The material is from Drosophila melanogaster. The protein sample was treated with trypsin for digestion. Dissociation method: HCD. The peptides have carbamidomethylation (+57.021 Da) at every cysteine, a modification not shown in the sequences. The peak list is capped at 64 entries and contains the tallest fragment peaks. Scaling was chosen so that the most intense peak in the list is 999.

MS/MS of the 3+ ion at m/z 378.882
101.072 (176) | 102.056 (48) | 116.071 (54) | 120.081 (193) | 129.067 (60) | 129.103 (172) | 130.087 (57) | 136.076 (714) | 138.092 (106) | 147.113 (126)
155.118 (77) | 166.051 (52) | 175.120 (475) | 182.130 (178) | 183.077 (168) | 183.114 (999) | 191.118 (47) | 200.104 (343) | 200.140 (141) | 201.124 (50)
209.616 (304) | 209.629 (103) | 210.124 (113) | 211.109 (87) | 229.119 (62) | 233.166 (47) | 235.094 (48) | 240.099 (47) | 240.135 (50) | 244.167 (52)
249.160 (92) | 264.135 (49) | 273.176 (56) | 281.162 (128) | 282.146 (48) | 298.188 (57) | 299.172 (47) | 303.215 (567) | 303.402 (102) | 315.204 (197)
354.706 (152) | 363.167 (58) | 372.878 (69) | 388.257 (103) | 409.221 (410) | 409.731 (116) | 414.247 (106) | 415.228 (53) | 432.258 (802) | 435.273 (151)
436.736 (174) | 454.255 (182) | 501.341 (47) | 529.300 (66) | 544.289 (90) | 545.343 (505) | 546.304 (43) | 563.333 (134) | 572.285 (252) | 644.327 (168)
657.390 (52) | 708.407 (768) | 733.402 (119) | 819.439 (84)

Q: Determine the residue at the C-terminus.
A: Arginine, i.e. R.

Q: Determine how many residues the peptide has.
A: Length: 9 residues.

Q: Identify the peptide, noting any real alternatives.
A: QVAQYIEKR [0.99]

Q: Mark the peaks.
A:
175.12  y1
303.22  y2
432.26  y3
545.34  y4
273.18  y4^2+
708.41  y5
354.71  y5^2+
454.26  y7^2+
299.17  b3
414.25  y3-H2O
415.23  y3-NH3
819.44  y6-NH3
409.73  y6-H2O^2+
210.12  b2-H2O
211.11  b2-NH3
281.16  b3-H2O
282.15  b3-NH3
409.22  b4-H2O
572.29  b5-H2O
101.07  a1
200.14  a2
372.88  precursor-H2O^3+
200.10  int(AQ)
363.17  int(AQY)
102.06  imm. E
136.08  imm. Y